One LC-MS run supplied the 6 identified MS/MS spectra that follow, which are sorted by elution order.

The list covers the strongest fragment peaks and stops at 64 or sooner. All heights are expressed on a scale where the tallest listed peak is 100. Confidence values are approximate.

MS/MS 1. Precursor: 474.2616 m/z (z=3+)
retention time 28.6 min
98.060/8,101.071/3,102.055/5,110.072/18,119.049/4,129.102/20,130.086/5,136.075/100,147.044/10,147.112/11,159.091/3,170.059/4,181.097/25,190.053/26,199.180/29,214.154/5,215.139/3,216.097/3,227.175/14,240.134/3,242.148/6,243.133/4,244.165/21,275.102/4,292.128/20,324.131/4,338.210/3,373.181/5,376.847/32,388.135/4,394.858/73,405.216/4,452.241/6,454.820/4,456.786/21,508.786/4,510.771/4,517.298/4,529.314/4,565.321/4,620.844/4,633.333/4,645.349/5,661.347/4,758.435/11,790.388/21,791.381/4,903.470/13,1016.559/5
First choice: YQLLIEEEKQK - almost certain, 99%
Share of listed intensity explained: 39% | Precursor neutral mass: 1419.763 Da | Order not shown by the fragments: Y1-Q2, E7-Q10
Marked peaks: immonium Q = 101.07, immonium E = 102.06, y1-18 = 129.10, y1-17 = 130.09, immonium Y = 136.08, y1 = 147.11, b2-17 = 275.10, b2 = 292.13, EEE internal = 388.14, b3 = 405.22, y7(2+) = 452.24, y8(2+) = 508.79, y9(2+) = 565.32, y10-17(2+) = 620.84, y5 = 661.35, y6 = 790.39, y7 = 903.47, y8 = 1016.56

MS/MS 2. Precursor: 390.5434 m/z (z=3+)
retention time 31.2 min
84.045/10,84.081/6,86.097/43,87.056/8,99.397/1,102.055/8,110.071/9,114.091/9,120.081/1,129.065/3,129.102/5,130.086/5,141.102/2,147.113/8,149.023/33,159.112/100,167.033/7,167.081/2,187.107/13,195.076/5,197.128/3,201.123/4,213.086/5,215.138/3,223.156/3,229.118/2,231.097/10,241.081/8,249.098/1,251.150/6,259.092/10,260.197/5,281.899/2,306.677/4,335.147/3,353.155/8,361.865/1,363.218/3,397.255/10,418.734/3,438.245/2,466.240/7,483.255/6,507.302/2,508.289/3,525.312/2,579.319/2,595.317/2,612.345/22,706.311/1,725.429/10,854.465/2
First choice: SVEEISQHLK - almost certain, 99%
Share of listed intensity explained: 79% | Precursor neutral mass: 1168.608 Da | Order not shown by the fragments: S1-V2
Marked peaks: immonium E-18 = 84.05, immonium K-17 = 84.08, immonium L/I = 86.10, immonium E = 102.06, immonium H = 110.07, y1-18 = 129.10, y1-17 = 130.09, y1 = 147.11, a2 = 159.11, b2 = 187.11, IS internal = 201.12, HL-28 internal = 223.16, VE internal = 229.12, EE-28 internal = 231.10, EE-18 internal = 241.08, HL internal = 251.15, EE internal = 259.09, y2 = 260.20, y5(2+) = 306.68, SQH-18 internal = 335.15, SQH internal = 353.16, y6(2+) = 363.22, y3 = 397.26, y7-18(2+) = 418.73, ISQH internal = 466.24, y8-18(2+) = 483.26, y4-18 = 507.30, y4-17 = 508.29, y4 = 525.31, y5-17 = 595.32, y5 = 612.35, y6 = 725.43, y7 = 854.47

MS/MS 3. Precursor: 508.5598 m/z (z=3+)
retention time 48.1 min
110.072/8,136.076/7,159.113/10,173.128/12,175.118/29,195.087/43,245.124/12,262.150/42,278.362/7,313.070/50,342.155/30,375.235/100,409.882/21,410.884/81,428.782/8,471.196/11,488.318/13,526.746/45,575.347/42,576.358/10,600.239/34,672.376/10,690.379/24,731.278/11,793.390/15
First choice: GHFEEMCDSLLSR - almost certain, 99%
Share of listed intensity explained: 61% | Precursor neutral mass: 1522.658 Da | Order not shown by the fragments: G1-H2
Marked peaks: immonium H = 110.07, y1 = 175.12, b2 = 195.09, y2-17 = 245.12, y2 = 262.15, b3 = 342.16, y3 = 375.24, b4 = 471.20, y4 = 488.32, y5 = 575.35, b5 = 600.24, y6 = 690.38, b6 = 731.28, y7 = 793.39

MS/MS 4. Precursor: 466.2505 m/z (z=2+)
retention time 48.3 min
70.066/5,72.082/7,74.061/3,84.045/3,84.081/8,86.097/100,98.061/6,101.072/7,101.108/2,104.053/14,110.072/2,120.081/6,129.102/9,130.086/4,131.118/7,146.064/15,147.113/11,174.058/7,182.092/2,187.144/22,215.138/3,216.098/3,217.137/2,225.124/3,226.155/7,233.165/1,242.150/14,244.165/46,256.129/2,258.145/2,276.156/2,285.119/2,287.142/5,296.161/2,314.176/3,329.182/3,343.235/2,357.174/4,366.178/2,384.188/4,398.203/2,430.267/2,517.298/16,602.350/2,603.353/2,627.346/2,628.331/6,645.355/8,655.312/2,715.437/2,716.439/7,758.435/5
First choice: [Acetyl]-MLQSSVPK - almost certain, 99%
Share of listed intensity explained: 77% | Protein match: T-complex protein 1 subunit delta (cct4.L, Q6GN66) | Precursor neutral mass: 930.486 Da | Order not shown by the fragments: none
Marked peaks: immonium P = 70.07, immonium V = 72.08, immonium Q-17 = 84.05, immonium K-17 = 84.08, immonium L/I = 86.10, immonium Q = 101.07, immonium K = 101.11, immonium M = 104.05, y1-18 = 129.10, y1-17 = 130.09, a1 = 146.06, y1 = 147.11, b1 = 174.06, QS internal = 216.10, y2-18 = 226.16, LQ internal = 242.15, y2 = 244.17, b2 = 287.14, y6-18(2+) = 314.18, LQS internal = 329.18, y3 = 343.24, y4 = 430.27, y5 = 517.30, y6-18 = 627.35, y6-17 = 628.33, y6 = 645.36, y7 = 758.44

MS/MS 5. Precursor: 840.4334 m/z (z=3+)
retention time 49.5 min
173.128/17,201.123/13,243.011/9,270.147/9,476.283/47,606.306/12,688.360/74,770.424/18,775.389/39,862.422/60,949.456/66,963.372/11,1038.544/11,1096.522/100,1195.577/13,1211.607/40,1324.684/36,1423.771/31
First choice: VTSVVFHPSQELVFSSSPDSTIR - highly likely, 90%
Share of listed intensity explained: 95% | Precursor neutral mass: 2518.278 Da | Order not shown by the fragments: V1-T2, S3-H7, P8-E11, P18-D19, S20-R23
Marked peaks: a2 = 173.13, b2 = 201.12, b3-18 = 270.15, y4 = 476.28, b11(2+) = 606.31, y6 = 688.36, b7 = 770.42, y7 = 775.39, y8 = 862.42, y9 = 949.46, y10 = 1096.52, y11 = 1195.58, b11 = 1211.61, b12 = 1324.68, b13 = 1423.77

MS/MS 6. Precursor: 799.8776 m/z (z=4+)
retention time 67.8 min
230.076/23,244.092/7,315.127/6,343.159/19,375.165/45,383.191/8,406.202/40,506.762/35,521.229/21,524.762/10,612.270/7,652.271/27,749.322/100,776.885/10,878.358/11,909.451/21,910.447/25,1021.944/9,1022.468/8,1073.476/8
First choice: NDINEAVALLTNERPGLDYGYEPMDSGSR - highly likely, 90%
Share of listed intensity explained: 72% | Precursor neutral mass: 3195.481 Da | Order not shown by the fragments: N1-D2, N4-T11, N12-Y21, S26-R29
Marked peaks: b2 = 230.08, NE internal = 244.09, NEA internal = 315.13, b3 = 343.16, y7(2+) = 375.17, PGLD internal = 383.19, y4 = 406.20, y5 = 521.23, y6 = 652.27, y7 = 749.32, y8 = 878.36, y18(2+) = 1021.94

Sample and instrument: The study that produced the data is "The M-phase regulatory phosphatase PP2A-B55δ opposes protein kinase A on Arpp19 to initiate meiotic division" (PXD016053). The sample under study is from Xenopus laevis. The study asks which phosphatase dephosphorylates Arpp19 at serine 109 to release Xenopus oocytes from prophase arrest in response to progesterone, and identifies PP2A-B55δ. Proteomic analysis by LC-MS/MS was used in support of this work. Proteins trypsin-digested overnight, desalted on ZipTip C18; nanoLC (50 cm PepMap C18, 98 min gradient) on Q Exactive Plus, full scan 70,000 resolution, HCD Top20 data-dependent MS/MS. The proteins underwent trypsin digestion. Instrument = Q Exactive Plus.